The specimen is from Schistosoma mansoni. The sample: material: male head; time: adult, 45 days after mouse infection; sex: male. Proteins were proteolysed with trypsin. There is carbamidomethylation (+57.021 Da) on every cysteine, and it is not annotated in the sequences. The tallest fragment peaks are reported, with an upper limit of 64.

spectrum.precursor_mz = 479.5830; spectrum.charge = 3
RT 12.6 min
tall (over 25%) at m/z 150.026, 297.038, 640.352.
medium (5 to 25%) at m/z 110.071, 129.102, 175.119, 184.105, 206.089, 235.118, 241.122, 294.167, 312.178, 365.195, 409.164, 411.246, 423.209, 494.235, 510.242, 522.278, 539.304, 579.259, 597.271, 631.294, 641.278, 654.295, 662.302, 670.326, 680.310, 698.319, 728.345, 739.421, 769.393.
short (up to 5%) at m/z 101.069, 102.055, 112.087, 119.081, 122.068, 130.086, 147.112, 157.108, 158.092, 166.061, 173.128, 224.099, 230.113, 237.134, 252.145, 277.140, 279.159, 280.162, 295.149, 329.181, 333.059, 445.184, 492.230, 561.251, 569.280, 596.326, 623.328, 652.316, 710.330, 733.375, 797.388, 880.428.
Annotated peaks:
m/z 175.119: y1
m/z 312.178: y2
m/z 411.246: y3
m/z 539.304: y4
m/z 640.352: y5
m/z 739.421: y6
m/z 294.167: b2
m/z 423.209: b3
m/z 510.242: b4
m/z 597.271: b5
m/z 698.319: b6
m/z 797.388: b7
m/z 157.108: y1-H2O
m/z 158.092: y1-NH3
m/z 295.149: y2-NH3
m/z 522.278: y4-NH3
m/z 623.328: y5-NH3
m/z 277.140: b2-NH3
m/z 492.230: b4-H2O
m/z 579.259: b5-H2O
m/z 680.310: b6-H2O
m/z 880.428: b8-H2O
m/z 569.280: a5
m/z 670.326: a6
m/z 769.393: a7
m/z 329.181: int. VTQ
m/z 365.195: int. QVH
m/z 102.055: immonium E
m/z 110.071: immonium H
m/z 112.087: immonium R-NH3
Suggested sequence: RHESSTVTQVHR (0.99)
Mods: none | Mass error: -0.6 ppm | Bonds covered: 10 of 11 | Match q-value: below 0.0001 | Protein match: Ras-related protein Rab-13 (Q26554) | Protein positions: 178-189 | Neutral mass: 1435.727 Da